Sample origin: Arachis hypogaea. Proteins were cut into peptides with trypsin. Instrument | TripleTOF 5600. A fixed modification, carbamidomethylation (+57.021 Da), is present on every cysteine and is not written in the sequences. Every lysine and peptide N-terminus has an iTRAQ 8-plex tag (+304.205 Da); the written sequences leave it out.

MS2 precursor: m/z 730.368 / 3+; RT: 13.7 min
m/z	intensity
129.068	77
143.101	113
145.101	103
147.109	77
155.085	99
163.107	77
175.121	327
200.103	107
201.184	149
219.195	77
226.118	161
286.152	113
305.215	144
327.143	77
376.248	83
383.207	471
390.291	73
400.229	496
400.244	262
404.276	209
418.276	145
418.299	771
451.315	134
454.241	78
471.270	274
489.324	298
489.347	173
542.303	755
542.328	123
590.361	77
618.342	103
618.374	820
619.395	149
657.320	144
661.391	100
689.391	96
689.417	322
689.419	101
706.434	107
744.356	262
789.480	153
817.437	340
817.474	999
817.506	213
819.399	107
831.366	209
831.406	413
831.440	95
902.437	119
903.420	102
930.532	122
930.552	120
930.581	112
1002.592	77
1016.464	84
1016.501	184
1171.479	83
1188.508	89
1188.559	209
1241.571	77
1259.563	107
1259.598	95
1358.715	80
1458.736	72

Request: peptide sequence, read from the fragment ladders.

Precursor m/z = 730.368, charge = 3+, neutral mass = 2188.082 Da.

In the y series, reading runs from the C-terminus and begins at water plus a proton (19.018):
y1 175.121: +156.103 = R
y3 400.229: +225.108 = a gap that may be P + Q (this step gives no order)
y4 471.270: +71.041 = A
y5 542.303: +71.033 = A
y6 657.320: +115.017 = D
y7 744.356: +87.036 = S
y8 831.406: +87.050 = S
y9 902.437: +71.031 = A
y10 1016.464: +114.027 = N
y12 1188.508: +172.044 = a gap that may be D + G (this step gives no order)
y13 1259.563: +71.055 = A
Gap from the last y ion to MH+: 929.53 = an unassigned stretch

b ions read from the N-terminal end; the starting point is a proton (1.007):
b1 418.299: +417.292 = L/I with the terminal +304.21
b3 618.374: +200.075 = a gap that may be A + E (this step gives no order)
b4 689.417: +71.043 = A
b5 817.474: +128.057 = Q
b6 930.552: +113.078 = L/I
b? 1358.715: +428.163 = an unassigned stretch

Combined: L[gap 200.075]AQLA[gap 172.044]NASSDAA[gap 225.108]R. These steps give only the mass of each gap. Read L as L or I.

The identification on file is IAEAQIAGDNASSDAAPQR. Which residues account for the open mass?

AE accounts for the 200.075 gap (calc. 200.080).
GD accounts for the 172.044 gap (calc. 172.048).
PQ accounts for the 225.108 gap (calc. 225.111).
Whole peptide: calculated 2188.103 Da, measured 2188.082.

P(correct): 99%
Ion assignments: {"y1": 175.121, "int. AQ": 200.103, "int. PQ": 226.118, "y2-NH3": 286.152, "y3-NH3": 383.207, "y3": 400.229, "b1": 418.299, "y4-NH3": 454.241, "y4": 471.270, "y5": 542.303, "b3": 618.374, "y6": 657.320, "b4": 689.417, "y7": 744.356, "a5": 789.480, "b5": 817.474, "y8": 831.406, "y9": 902.437, "b6": 930.552, "y10": 1016.464, "y12-NH3": 1171.479, "y12": 1188.508, "y13-H2O": 1241.571, "y13": 1259.563, "b11": 1358.715}